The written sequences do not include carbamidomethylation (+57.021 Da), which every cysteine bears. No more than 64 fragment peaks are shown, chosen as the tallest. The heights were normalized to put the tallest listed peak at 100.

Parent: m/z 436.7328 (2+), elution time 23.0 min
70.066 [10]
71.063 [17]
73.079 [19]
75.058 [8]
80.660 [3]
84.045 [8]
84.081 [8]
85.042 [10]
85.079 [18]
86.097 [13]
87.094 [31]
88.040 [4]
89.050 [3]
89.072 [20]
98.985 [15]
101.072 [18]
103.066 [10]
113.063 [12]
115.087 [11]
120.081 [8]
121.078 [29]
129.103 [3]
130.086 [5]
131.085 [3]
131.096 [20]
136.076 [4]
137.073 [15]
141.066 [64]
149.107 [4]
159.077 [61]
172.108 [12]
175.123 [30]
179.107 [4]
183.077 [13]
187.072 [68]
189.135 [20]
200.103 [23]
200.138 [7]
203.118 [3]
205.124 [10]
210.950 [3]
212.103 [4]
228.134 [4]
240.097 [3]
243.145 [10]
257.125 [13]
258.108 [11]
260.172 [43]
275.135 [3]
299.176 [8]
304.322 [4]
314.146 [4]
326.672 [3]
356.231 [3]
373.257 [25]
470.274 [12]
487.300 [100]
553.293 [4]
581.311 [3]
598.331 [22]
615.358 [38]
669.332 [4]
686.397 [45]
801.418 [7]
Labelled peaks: 189.135 (y(1)), 260.172 (y(2)), 373.257 (y(3)), 487.300 (y(4)), 615.358 (y(5)), 686.397 (y(6)), 801.418 (y(7)), 187.072 (b(2)), 258.108 (b(3)), 172.108 (y(1)-NH3), 243.145 (y(2)-NH3), 356.231 (y(3)-NH3), 470.274 (y(4)-NH3), 598.331 (y(5)-NH3), 240.097 (b(3)-H2O), 159.077 (a(2)), 200.103 (int. AQ), 200.138 (int. NL-CO), 228.134 (int. NL), 314.146 (int. AQN), 84.045 (Imm-Q-NH3), 86.097 (Imm-L/I), 88.040 (Imm-D), 101.072 (Imm-Q)
Candidate: ADAQNLAR(+14.02)
How sure: fairly confident
Other possibilities: none in contention
Mods: methylation on R8 | Molecular formula: C35H61N13O13 | Theoretical neutral mass: 871.4512 Da | Precursor mass error: -0.2 ppm | Explained intensity: 55% | Neutral mass: 871.451 Da | Residues the ladder does not order: none

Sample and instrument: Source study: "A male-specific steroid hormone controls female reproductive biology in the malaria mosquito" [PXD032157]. The sample comes from Anopheles gambiae str. PEST. Atria dissected in ammonium bicarbonate, split into supernatant and pellet; RapiGest, DTT/iodoacetamide, trypsin digestion, MCX SPE; 180-min nanoLC-MS/MS DDA on C12 column, Q Exactive HF; two analytical replicates; NSAF quantification. Conditions of this sample: material: female atrium (lower reproductive tract); treatment: mated to unlabelled male; time: 24 hours post-mating; extract: pellet (insoluble fraction). Protein digestion was performed with trypsin. The instrument in this experiment was Q Exactive HF; ions were fragmented by HCD.